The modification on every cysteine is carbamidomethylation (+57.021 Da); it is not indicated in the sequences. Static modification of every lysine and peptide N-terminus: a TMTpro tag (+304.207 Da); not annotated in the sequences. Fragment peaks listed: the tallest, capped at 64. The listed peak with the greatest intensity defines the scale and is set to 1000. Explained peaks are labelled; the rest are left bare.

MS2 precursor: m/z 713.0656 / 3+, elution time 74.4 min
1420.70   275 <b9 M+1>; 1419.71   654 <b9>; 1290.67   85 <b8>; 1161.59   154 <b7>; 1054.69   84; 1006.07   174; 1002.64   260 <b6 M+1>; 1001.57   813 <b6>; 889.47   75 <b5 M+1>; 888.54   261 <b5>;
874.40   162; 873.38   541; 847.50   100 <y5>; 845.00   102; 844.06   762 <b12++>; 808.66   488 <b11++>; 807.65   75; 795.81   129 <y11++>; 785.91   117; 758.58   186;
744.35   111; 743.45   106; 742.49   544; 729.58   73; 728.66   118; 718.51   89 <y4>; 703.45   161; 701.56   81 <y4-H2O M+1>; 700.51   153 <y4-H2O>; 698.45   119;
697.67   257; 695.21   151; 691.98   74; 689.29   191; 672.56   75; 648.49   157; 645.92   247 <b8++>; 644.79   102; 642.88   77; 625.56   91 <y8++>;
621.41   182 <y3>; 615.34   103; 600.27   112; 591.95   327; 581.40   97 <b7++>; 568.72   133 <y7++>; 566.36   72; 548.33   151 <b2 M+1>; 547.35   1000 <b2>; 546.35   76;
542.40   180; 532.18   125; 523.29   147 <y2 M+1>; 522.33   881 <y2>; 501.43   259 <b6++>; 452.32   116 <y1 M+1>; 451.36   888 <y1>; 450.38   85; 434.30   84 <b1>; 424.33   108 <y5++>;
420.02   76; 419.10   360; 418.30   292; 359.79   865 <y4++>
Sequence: EIPPFICEEPVAK
Est. probability: 99%
Molecular formula: C86[13C]14H159N17[15N]4O27S | Bond coverage: 10 of 12 | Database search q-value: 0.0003 | Taxon: Homo sapiens | Measured neutral mass: 2136.175 Da

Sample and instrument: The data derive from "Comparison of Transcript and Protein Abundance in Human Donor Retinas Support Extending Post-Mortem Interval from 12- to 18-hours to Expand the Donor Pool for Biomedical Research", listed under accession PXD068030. Sample from Homo sapiens. Conditions of this sample: material: retina (macular punch inferior to fovea); mixed in multiplex: post-mortem interval 12 h and 18 h, 7 donors; fraction: high pH fraction 26% acetonitrile. Digestion: trypsin. Setup: Orbitrap Eclipse, CID. Low-resolution MS/MS; allow 0.5 m/z on fragment masses.